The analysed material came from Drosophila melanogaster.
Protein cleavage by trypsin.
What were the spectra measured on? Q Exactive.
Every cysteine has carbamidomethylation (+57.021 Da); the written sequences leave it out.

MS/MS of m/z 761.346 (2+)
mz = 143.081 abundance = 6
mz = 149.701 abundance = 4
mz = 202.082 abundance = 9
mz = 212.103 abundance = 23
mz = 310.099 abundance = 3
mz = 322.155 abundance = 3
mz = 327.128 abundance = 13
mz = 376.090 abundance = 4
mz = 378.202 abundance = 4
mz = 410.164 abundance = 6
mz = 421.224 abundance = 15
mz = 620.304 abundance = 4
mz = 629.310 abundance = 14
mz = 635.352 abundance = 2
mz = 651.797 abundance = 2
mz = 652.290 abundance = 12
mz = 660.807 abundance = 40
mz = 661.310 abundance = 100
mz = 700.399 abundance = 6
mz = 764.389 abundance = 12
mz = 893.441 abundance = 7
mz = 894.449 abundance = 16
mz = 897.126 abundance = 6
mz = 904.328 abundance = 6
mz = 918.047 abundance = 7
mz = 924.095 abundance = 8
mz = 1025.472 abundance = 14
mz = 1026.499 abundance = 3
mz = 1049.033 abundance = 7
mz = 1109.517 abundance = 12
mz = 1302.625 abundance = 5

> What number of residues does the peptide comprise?
The peptide is 13 residues long.

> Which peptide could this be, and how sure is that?
SNPNDTEETIVM(ox)R, probability 99%

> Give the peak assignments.
202.082 b2 | 322.155 y2 | 327.128 int PND | 421.224 y3 | 635.352 y5 | 651.797 y11-H2O++ | 652.290 y11-NH3++ | 660.807 y11++ | 700.399 y6-CH4SO | 764.389 y6 | 893.441 y7 | 1109.517 y9

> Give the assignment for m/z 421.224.
At m/z 421.224 the ion is y3, which denotes the last 3 residues (VMR), charge 1+.

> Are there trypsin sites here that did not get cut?
No missed sites.

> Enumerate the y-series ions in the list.
y2, y3, y5, y6, y7, y9 and y11.